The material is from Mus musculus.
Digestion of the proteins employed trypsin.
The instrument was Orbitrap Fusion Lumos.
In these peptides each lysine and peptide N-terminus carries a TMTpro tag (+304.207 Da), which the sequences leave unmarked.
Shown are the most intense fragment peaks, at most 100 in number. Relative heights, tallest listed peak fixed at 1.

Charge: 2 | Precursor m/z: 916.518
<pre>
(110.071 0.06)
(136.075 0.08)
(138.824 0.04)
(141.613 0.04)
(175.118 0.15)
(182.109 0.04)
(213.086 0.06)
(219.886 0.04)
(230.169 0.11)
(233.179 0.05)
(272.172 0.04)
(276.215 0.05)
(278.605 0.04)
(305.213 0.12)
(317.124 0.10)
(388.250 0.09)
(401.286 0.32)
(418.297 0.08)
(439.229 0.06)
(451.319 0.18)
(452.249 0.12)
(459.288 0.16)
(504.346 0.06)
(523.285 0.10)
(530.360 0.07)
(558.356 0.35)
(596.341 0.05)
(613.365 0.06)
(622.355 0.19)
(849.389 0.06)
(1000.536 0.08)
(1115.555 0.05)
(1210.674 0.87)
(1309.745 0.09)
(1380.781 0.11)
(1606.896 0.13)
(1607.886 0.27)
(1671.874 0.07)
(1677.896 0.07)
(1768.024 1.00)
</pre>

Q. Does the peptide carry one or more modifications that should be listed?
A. Yes. Mods: oxidation on M1.

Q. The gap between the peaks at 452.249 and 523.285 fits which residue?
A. The interval measures 71.036 and matches alanine (A), residue mass 71.037.

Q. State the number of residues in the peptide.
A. 14 residues in total.

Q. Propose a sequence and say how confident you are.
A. M[Oxidation]AVPISVSNPDLLR (confidence 99%)

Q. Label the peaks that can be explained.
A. 175.118 -> y1, 305.213 -> tag ion, 401.286 -> y3, 452.249 -> b1, 459.288 -> b2-64, 523.285 -> b2, 558.356 -> b3-64, 596.341 -> y5-17, 613.365 -> y5, 622.355 -> b3, 1000.536 -> y9, 1210.674 -> y11, 1309.745 -> y12, 1380.781 -> y13

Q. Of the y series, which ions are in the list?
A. y1, y3, y5, y9, y11, y12 and y13.

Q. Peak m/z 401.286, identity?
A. At m/z 401.286 the ion is y3, which denotes the last 3 residues (LLR), charge 1+.